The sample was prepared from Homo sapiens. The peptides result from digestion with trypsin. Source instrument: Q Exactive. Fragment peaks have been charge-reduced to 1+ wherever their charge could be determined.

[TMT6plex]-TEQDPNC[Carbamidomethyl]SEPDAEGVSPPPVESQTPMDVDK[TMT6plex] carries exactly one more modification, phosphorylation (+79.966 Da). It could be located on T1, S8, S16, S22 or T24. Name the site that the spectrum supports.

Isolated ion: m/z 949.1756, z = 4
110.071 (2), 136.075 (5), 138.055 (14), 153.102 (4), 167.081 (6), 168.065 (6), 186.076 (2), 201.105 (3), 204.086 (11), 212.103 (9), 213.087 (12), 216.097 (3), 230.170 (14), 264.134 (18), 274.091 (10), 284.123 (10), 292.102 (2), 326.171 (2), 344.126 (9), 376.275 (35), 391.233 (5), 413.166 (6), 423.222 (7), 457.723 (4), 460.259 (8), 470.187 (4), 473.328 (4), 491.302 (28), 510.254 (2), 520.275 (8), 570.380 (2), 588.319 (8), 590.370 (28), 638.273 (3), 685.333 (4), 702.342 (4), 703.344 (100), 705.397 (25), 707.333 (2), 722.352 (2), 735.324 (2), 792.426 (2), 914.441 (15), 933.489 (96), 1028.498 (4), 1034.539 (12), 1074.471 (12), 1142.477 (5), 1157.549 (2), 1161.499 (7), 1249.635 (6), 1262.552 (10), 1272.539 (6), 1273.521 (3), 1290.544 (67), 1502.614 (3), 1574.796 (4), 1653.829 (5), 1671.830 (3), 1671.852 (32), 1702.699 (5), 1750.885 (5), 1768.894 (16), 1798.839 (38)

Checked against y9 at 1249.635, y13 at 1671.852 and y14 at 1768.894: S16 fits, no fit for S22. b8 at 1161.499, b9 at 1290.544 and b13 at 1702.699: consistent with S16, not with S8. Ion(s) y7 at 1034.539, y13 at 1671.852 and y14 at 1768.894: match for S16, no match for T24. It sits on S16: [TMT6plex]-TEQDPNC[Carbamidomethyl]SEPDAEGVS[Phospho]PPPVESQTPMDVDK[TMT6plex].

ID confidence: 0.98
Marked peaks: int(PN) = 212.103 | int(DP) = 213.087 | int(SQ) = 216.097 | tag ion = 230.170 | int(PDA) = 284.123 | int(PVE) = 326.171 | int(PMD) = 344.126 | y1 = 376.275 | int(PPPV) = 391.233 | int(EPDA) = 413.166 | int(PPVE) = 423.222 | b2 = 460.259 | int(EQDP) = 470.187 | y2 = 491.302 | int(PPVES) = 510.254 | int(PPPVE) = 520.275 | b3 = 588.319 | y3 = 590.370 | b4-18 = 685.333 | b4 = 703.344 | y4 = 705.397 | b6 = 914.441 | y6 = 933.489 | y7 = 1034.539 | b7 = 1074.471 | b8 = 1161.499 | y9 = 1249.635 | a9 = 1262.552 | b9-18 = 1272.539 | b9-17 = 1273.521 | b9 = 1290.544 | b11 = 1502.614 | y12 = 1574.796 | y13-18 = 1653.829 | y13 = 1671.852 | b13 = 1702.699 | y14-18 = 1750.885 | y14 = 1768.894